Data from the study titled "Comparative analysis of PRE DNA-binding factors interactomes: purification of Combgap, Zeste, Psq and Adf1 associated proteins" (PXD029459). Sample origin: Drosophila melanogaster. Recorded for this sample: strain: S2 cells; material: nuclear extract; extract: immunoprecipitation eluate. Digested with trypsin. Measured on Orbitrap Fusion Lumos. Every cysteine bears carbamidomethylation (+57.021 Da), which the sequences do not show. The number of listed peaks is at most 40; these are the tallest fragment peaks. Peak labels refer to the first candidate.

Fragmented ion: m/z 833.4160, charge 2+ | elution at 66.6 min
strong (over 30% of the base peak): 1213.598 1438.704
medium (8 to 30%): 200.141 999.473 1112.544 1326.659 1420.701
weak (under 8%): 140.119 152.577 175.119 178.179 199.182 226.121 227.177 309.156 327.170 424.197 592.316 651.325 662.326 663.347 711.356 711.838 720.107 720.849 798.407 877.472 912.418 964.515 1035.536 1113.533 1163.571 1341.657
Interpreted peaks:
ion	m/z
y12	1438.704
y10	1213.598
y8	999.473
y12-H2O	1420.701
y9	1112.544
a2	200.141
internal PQ	226.121
y11	1341.657
y7	912.418
y5	651.325
internal PQT	327.170
y11-H2O++	662.326
y12-NH3++	711.356
y1	175.119
internal PQT-H2O	309.156
Ranking:
1. NLPQTLSNFFEAER, probability 90%
Modifications: none
Molecular formula: C74H112N20O24
Theoretical neutral mass: 1664.8158 Da
Explained intensity: 78%
Backbone bonds with an ion: 8 of 13
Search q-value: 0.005
Protein's organism: Drosophila melanogaster
Measured neutral mass: 1664.817 Da
Order taken from the database: N1-L2, N8-F9, F10-E13